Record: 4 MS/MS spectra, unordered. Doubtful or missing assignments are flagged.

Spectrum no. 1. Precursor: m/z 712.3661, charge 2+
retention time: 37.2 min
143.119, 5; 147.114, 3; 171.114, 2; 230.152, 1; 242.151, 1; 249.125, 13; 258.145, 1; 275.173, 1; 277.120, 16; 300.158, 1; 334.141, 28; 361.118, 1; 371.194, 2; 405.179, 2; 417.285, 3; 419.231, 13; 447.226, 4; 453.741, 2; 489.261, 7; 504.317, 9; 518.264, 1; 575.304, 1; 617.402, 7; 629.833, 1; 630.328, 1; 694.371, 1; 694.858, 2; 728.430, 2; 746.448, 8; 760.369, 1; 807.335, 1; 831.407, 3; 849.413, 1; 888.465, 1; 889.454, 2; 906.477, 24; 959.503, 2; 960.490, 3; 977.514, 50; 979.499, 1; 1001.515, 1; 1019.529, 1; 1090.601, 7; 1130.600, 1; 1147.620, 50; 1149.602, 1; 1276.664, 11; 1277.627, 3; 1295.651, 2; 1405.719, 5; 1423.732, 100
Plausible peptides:
#1 FEGIAC(+57.02)EISK(+14.02)QK - probable
Molecular formula: C62H102N16O20S
Theoretical neutral mass: 1422.7177 Da
Source protein: Complement component C9 (C9, P02748)
Position in protein: 534-545
Stretches of unproven order: none
Identified fragments: 147.114 (y1), 275.173 (y2), 417.285 (y3), 504.317 (y4), 617.402 (y5), 746.448 (y6), 906.477 (y7), 453.741 (y7^2+), 977.514 (y8), 489.261 (y8^2+), 1090.601 (y9), 1147.620 (y10), 1276.664 (y11), 277.120 (b2), 334.141 (b3), 447.226 (b4), 518.264 (b5), 807.335 (b7), 1277.627 (b11), 258.145 (y2-NH3), 728.430 (y6-H2O), 888.465 (y7-H2O), 889.454 (y7-NH3), 959.503 (y8-H2O), 960.490 (y8-NH3), 1130.600 (y10-NH3), 629.833 (y11-H2O^2+), 630.328 (y11-NH3^2+), 249.125 (a2), 419.231 (a4), 1423.732 (precursor), 143.119 (int(GI-CO)), 171.114 (int(GI)), 230.152 (int(SK(+14.02))), 242.151 (int(GIA)), 300.158 (int(EGI)), 361.118 (int(AC(+57.02)E)), 371.194 (int(EGIA))

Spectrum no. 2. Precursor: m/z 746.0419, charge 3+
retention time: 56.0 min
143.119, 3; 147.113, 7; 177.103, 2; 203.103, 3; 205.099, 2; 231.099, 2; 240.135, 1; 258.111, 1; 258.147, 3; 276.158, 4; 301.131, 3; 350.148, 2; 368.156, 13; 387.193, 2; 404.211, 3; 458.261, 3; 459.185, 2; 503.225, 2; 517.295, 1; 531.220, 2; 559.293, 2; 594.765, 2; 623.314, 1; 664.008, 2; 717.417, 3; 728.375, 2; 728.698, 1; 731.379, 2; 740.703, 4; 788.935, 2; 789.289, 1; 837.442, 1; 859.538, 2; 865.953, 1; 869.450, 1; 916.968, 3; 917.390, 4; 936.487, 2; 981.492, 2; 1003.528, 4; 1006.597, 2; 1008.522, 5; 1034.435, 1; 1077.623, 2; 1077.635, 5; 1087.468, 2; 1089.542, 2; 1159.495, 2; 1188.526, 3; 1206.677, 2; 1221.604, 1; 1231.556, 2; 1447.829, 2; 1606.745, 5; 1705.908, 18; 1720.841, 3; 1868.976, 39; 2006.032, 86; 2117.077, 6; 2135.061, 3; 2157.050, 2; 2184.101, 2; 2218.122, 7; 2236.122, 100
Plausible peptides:
#1 TEHYEEQIEAFK(+14.02)SIIQEK - probable
Molecular formula: C100H154N24O34
Theoretical neutral mass: 2235.1059 Da
Source protein: Complement component C9 (C9, P02748)
Position in protein: 214-231
Stretches of unproven order: none
Identified fragments: 147.113 (y1), 276.158 (y2), 404.211 (y3), 517.295 (y4), 717.417 (y6), 859.538 (y7), 1006.597 (y8), 1077.635 (y9), 1206.677 (y10), 1447.829 (y12), 788.935 (y13^2+), 1705.908 (y14), 1868.976 (y15), 2006.032 (y16), 1003.528 (y16^2+), 2135.061 (y17), 231.099 (b2), 368.156 (b3), 531.220 (b4), 459.185 (b7^2+), 1159.495 (b9), 1606.745 (b13), 916.968 (b15^2+), 258.147 (y2-H2O), 387.193 (y3-NH3), 2117.077 (y17-H2O), 350.148 (b3-H2O), 203.103 (a2), 503.225 (a4), 2236.122 (precursor), 258.111 (int(EQ)), 301.131 (int(HY))

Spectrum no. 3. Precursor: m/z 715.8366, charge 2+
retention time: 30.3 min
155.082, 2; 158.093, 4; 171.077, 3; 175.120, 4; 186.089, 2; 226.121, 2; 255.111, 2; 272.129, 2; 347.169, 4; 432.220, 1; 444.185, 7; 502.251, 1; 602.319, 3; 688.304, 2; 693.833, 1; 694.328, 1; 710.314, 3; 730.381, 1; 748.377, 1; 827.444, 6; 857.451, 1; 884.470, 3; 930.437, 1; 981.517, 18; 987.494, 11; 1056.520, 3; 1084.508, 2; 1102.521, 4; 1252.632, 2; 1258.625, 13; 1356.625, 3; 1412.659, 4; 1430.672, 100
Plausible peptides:
#1 (+57.02)-DRDGNTLTYYR - favoured
Identified fragments: 175.120 (y1), 987.494 (y8), 1102.521 (y9), 1258.625 (y10), 444.185 (b3), 930.437 (b8), 158.093 (y1-NH3), 1084.508 (y9-H2O), 1430.672 (precursor)

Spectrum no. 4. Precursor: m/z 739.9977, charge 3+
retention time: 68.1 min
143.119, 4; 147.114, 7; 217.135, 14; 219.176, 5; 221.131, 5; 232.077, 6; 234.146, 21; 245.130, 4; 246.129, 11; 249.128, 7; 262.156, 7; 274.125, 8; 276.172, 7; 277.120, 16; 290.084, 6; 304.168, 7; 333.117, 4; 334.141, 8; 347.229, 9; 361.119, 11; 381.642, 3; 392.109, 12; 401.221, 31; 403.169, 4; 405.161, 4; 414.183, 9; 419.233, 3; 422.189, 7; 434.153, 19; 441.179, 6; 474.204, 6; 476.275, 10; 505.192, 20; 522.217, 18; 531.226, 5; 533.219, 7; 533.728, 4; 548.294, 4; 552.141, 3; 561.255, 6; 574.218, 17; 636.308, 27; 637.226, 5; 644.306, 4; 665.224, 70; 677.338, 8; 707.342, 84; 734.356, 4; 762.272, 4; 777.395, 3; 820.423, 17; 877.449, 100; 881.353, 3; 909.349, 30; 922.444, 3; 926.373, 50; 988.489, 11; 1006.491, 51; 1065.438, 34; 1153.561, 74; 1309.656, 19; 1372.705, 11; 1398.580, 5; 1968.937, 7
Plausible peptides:
#1 C(+57.02)LC(+57.02)AC(+57.02)PFK(+27.99)FEGIAC(+57.02)EISK - probable
Molecular formula: C95H148N24O29S4
Theoretical neutral mass: 2216.9727 Da
Source protein: Complement component C9 (C9, P02748)
Position in protein: 526-543
Stretches of unproven order: C1-L2
Identified fragments: 147.114 (y1), 234.146 (y2), 347.229 (y3), 476.275 (y4), 636.308 (y5), 707.342 (y6), 820.423 (y7), 877.449 (y8), 1006.491 (y9), 1153.561 (y10), 1309.656 (y11), 777.395 (y13^2+), 274.125 (b2), 434.153 (b3), 505.192 (b4), 665.224 (b5), 762.272 (b6), 909.349 (b7), 1065.438 (b8), 533.219 (b8^2+), 1398.580 (b11), 988.489 (y9-H2O), 246.129 (a2), 637.226 (a5), 881.353 (a7), 217.135 (int(PF-CO)), 232.077 (int(C(+57.02)A)), 245.130 (int(PF)), 276.172 (int(FK(+27.99)-CO)), 277.120 (int(FE)), 290.084 (int(C(+57.02)E)), 304.168 (int(FK(+27.99))), 334.141 (int(FEG)), 361.119 (int(AC(+57.02)E)), 392.109 (int(C(+57.02)AC(+57.02))), 401.221 (int(PFK(+27.99))), 403.169 (int(C(+57.02)EI)), 405.161 (int(C(+57.02)PF)), 474.204 (int(IAC(+57.02)E)), 548.294 (int(PFK(+27.99)F)), 561.255 (int(C(+57.02)PFK(+27.99))), 677.338 (int(PFK(+27.99)FE)), 734.356 (int(PFK(+27.99)FEG))

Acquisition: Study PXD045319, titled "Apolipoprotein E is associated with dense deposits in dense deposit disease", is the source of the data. The sample under study is from Homo sapiens. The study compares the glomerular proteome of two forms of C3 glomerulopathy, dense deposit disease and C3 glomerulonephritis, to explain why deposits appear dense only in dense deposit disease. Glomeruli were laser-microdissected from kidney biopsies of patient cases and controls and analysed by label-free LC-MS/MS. Proteins were digested with trypsin.